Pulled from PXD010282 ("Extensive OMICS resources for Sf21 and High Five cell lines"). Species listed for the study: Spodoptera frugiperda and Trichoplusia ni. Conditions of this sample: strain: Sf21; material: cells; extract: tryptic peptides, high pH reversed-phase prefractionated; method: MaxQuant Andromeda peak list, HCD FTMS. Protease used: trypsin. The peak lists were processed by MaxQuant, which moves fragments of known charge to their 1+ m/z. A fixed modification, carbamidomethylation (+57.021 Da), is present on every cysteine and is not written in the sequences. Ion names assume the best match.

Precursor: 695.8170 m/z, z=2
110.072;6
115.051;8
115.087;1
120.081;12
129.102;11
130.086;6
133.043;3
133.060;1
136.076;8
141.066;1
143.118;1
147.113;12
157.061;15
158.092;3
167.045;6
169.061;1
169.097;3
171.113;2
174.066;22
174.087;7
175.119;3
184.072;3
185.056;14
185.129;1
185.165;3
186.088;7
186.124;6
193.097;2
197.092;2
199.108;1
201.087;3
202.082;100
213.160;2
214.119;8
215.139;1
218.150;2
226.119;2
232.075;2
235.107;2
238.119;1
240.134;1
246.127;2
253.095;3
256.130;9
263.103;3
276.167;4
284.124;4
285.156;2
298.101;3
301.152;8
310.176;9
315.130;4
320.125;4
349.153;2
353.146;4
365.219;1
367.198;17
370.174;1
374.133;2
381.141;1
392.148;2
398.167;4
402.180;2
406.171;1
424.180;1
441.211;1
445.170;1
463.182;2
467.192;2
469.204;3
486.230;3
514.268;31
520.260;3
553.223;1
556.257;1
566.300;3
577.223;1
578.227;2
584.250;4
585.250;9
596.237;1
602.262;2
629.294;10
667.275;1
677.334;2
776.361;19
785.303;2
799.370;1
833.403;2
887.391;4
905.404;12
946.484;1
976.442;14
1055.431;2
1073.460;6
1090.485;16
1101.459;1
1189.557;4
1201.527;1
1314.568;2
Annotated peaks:
- 147.11: y1
- 310.18: y2
- 367.20: y3
- 514.27: y4
- 629.29: y5
- 776.36: y6
- 905.40: y7
- 976.44: y8
- 1090.49: y9
- 1189.56: y10
- 202.08: b2
- 301.15: b3
- 486.23: b5
- 129.10: y1-H2O
- 130.09: y1-NH3
- 887.39: y7-H2O
- 1073.46: y9-NH3
- 184.07: b2-H2O
- 185.06: b2-NH3
- 284.12: b3-NH3
- 398.17: b4-NH3
- 469.20: b5-NH3
- 174.09: a2
- 158.09: int(NA-CO)
- 186.09: int(NA)
- 186.12: int(NV-CO)
- 201.09: int(AE)
- 214.12: int(NV)
- 235.11: int(FD-CO)
- 263.10: int(FD)
- 285.16: int(VNA)
- 315.13: int(NAE)
- 320.13: int(DFG)
- 374.13: int(EFD-H2O)
- 392.15: int(EFD)
- 463.18: int(AEFD)
- 467.19: int(FDFG)
- 120.08: imm(F)
- 136.08: imm(Y)
Best match: SNVNAEFDFGYK (confidence 0.99)
Formula: C63H87N15O21; Cleavages seen: 10 of 11; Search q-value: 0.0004; Order not fixed by the main ion series: S1-N2